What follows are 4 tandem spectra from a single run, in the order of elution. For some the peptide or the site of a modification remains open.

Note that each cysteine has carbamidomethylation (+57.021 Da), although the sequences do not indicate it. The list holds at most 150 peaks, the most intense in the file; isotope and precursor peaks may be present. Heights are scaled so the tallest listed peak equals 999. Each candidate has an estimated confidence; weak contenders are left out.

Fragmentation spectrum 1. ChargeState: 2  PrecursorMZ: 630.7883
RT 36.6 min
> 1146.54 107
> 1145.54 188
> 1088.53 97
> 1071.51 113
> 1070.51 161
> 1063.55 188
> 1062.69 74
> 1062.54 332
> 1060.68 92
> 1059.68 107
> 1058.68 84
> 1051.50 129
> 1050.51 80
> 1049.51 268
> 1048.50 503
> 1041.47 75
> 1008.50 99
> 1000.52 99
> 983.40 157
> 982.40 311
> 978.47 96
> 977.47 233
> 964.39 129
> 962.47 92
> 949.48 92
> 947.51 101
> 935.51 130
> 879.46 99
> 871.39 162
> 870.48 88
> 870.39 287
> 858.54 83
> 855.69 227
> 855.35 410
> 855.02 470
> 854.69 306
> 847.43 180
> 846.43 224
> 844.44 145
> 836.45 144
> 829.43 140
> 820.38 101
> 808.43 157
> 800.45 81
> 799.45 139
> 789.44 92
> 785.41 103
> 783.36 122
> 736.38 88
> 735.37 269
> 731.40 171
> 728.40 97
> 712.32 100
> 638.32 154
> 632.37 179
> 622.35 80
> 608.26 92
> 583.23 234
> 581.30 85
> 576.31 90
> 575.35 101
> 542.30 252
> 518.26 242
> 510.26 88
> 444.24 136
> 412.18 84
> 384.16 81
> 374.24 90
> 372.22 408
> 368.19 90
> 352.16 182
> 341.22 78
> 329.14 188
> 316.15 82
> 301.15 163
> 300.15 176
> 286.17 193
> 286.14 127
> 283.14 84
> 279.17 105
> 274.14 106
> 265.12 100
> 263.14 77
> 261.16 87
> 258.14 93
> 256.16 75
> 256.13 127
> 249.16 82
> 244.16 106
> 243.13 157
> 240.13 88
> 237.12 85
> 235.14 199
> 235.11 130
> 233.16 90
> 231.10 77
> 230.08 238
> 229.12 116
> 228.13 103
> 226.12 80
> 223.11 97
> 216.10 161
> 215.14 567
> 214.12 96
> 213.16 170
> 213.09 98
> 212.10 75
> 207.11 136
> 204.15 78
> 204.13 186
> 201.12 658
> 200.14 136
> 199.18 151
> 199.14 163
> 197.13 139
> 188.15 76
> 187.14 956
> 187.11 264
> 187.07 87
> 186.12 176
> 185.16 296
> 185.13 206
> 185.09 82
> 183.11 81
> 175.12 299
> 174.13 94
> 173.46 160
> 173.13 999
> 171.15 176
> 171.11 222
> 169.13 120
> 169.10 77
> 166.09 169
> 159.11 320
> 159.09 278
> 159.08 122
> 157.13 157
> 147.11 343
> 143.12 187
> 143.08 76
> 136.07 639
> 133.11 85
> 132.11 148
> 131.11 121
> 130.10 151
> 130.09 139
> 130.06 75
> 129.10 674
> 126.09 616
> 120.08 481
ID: DVHACPSSQIF
Conf.: low
Alternative assignments: nothing close
Matched peaks: imm. F 120.08, y1 166.09, a2 187.11, y2-H2O 261.16, y2 279.17, b3 352.16, b7++ 384.16, b5 583.23, b9-H2O 964.39, b9 982.40, b9 iso1 983.40, y10 1145.54, y10 iso1 1146.54

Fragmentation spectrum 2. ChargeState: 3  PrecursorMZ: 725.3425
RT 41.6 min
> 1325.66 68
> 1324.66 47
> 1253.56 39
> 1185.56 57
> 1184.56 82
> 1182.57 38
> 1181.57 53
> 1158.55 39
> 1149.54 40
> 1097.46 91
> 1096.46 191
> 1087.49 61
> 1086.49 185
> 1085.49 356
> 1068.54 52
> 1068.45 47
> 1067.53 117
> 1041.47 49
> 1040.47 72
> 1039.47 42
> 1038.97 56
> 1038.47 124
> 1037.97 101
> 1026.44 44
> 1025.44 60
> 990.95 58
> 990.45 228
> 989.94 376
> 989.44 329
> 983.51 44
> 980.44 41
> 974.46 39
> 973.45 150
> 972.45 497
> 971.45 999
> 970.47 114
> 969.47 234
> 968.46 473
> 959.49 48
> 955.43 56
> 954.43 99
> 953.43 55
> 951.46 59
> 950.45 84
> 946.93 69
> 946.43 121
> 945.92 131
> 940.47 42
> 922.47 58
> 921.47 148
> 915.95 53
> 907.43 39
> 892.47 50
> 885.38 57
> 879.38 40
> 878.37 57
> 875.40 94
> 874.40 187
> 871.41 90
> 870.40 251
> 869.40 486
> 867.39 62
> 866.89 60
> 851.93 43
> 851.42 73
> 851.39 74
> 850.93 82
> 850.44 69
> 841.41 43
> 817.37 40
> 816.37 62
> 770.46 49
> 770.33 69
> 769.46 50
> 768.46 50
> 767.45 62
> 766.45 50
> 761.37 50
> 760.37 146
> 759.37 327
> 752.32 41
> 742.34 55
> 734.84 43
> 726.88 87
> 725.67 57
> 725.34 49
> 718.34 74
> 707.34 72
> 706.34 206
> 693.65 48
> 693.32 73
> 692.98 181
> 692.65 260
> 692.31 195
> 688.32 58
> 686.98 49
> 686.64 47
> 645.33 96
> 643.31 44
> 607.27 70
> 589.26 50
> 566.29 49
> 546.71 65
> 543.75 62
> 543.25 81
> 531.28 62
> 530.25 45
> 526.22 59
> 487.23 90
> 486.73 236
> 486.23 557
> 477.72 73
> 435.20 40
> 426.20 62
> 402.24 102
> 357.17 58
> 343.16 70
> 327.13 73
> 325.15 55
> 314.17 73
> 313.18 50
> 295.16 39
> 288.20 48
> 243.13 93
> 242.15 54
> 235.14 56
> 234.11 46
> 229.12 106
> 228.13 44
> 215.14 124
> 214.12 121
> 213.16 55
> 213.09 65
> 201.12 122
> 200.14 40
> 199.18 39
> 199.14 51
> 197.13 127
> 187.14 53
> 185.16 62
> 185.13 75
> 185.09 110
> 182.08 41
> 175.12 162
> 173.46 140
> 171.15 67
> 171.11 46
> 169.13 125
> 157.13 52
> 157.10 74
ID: no reliable match

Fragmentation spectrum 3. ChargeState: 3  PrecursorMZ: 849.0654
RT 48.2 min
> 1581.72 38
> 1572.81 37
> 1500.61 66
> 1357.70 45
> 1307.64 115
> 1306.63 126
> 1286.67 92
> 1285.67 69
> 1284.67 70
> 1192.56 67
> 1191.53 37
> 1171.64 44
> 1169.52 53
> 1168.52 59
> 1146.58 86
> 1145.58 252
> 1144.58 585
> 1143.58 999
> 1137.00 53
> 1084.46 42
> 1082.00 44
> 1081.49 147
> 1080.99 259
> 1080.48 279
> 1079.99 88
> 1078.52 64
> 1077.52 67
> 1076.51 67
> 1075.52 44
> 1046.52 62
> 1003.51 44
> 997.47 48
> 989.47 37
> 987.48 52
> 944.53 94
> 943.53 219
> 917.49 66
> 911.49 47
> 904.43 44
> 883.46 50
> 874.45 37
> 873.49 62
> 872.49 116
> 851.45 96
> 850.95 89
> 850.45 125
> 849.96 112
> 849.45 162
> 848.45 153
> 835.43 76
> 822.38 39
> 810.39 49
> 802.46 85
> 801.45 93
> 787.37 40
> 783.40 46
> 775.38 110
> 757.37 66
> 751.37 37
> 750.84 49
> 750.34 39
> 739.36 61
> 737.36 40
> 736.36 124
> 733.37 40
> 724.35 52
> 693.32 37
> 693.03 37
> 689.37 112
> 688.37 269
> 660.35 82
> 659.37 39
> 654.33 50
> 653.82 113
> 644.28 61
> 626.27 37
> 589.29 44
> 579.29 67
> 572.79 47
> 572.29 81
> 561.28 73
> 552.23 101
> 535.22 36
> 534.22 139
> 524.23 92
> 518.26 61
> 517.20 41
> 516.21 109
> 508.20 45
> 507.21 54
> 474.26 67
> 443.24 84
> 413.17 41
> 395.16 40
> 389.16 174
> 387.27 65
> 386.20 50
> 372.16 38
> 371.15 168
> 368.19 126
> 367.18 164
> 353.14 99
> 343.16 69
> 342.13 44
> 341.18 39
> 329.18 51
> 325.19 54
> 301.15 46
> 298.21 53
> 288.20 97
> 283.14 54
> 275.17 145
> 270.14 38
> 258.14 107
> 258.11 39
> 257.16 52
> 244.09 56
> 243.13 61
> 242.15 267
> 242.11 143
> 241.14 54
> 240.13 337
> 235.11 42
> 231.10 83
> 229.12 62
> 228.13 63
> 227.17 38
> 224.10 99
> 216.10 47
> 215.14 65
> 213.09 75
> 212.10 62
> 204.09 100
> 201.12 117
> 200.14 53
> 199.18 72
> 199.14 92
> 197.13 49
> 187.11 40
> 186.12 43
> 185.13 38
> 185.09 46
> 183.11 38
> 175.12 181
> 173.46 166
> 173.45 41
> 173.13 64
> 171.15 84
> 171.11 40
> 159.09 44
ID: unidentified

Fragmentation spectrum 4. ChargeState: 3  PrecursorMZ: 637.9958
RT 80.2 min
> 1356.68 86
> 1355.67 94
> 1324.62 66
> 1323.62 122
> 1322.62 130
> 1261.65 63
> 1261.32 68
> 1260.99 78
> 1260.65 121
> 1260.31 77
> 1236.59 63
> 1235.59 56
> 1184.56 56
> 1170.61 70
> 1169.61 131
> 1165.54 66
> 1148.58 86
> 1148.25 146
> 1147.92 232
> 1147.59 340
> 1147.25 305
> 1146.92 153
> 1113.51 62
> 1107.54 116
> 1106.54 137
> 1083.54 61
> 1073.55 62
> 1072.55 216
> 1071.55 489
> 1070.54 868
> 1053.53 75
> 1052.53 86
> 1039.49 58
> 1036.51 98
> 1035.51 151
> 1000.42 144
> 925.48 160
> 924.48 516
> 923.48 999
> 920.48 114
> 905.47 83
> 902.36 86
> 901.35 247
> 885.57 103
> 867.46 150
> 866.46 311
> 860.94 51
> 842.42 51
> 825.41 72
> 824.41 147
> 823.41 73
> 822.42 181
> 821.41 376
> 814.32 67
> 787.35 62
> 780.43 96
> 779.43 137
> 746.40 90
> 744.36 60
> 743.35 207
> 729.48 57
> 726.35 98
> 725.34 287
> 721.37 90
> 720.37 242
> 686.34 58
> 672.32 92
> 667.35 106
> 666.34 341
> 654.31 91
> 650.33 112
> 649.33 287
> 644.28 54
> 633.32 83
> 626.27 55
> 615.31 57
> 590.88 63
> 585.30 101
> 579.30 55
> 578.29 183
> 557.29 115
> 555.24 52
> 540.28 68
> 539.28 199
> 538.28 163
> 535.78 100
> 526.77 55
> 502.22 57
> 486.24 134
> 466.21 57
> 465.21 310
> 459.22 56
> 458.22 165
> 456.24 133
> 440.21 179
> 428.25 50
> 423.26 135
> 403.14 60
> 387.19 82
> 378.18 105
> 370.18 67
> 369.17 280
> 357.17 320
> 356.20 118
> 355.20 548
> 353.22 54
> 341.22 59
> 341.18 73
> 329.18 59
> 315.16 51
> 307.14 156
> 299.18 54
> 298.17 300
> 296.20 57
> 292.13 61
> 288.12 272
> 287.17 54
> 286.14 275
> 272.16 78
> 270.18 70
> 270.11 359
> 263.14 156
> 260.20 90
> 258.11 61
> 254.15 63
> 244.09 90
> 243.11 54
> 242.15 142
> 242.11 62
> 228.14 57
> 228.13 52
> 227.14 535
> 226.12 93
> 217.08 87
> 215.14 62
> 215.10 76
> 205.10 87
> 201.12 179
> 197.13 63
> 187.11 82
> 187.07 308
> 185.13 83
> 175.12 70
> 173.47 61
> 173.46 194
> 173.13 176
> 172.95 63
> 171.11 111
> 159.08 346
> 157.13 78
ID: GSVAAVVAAALVSYEEMDK as its M+2 isotope
Conf.: moderate
Alternative assignments: nothing close
Matched peaks: b3-H2O 226.12, a4 287.17, b4 315.16, b10-H2O 779.43, b10-H2O iso1 780.43, y6 814.32, y7 901.35, y7 iso1 902.36, y8 1000.42, y9 1113.51

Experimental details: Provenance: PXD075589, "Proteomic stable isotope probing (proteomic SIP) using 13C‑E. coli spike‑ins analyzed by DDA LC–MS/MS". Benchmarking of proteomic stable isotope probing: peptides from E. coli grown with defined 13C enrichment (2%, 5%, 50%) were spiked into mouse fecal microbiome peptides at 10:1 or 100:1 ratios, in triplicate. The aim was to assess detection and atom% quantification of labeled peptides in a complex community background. Sample conditions: organism: mouse gut microbiome with Escherichia coli spike-in; material: feces peptides spiked with E. coli peptides; treatment: 13C-labeled E. coli peptide spike-in; dose: 50 atom% 13C. Digestion of the proteins employed trypsin. Spectra were recorded on Orbitrap Fusion using HCD fragmentation.